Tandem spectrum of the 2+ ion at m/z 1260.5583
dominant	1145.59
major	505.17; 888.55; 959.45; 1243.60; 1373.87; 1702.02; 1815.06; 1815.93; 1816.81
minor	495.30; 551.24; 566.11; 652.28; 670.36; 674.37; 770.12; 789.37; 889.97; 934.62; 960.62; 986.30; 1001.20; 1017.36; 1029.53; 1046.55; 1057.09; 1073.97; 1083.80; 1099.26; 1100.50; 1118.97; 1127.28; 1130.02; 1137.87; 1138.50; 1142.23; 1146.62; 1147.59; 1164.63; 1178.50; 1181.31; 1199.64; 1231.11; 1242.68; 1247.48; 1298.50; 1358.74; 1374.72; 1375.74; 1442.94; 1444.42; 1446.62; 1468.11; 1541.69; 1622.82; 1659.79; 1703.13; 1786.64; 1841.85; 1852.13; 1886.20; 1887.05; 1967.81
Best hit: KEDDGEDVASVDIEQAIAEQTEE (secure, 99%)
Calculated monoisotopic mass: 2519.1035 Da | Explained intensity: 45% | Cleavages seen: 10 of 22 | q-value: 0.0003 | Protein: Small subunit ribosomal protein S1 (SAMN02745229_03722, A0A1M6EGE7) | Precursor neutral mass: 2519.102 Da | Order not shown by the fragments: K1-E6, D12-I13, E14-A16, E19-E23
Ion assignments: b11 at 1145.59, b17 13C at 1815.93, b17 at 1815.06, b9 at 959.45, b13 at 1373.87, b12-NH3 or y11-NH3 at 1243.60, b8 at 888.55, b16 at 1702.02, b10-NH3 at 1029.53, b13 13C at 1374.72, b18 13C at 1887.05, b9 13C at 960.62, b12-H2O or y11-H2O at 1242.68, b6 at 674.37, b16 13C at 1703.13, b11 13C at 1146.62, b18 at 1886.20, b7 at 789.37, b10 at 1046.55, y12-NH3 at 1358.74

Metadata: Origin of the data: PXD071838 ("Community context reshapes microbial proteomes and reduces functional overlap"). Peptides were generated by digestion with trypsin. For these spectra the fragmentation method was CID. Low-resolution MS/MS; allow 0.5 m/z on fragment masses.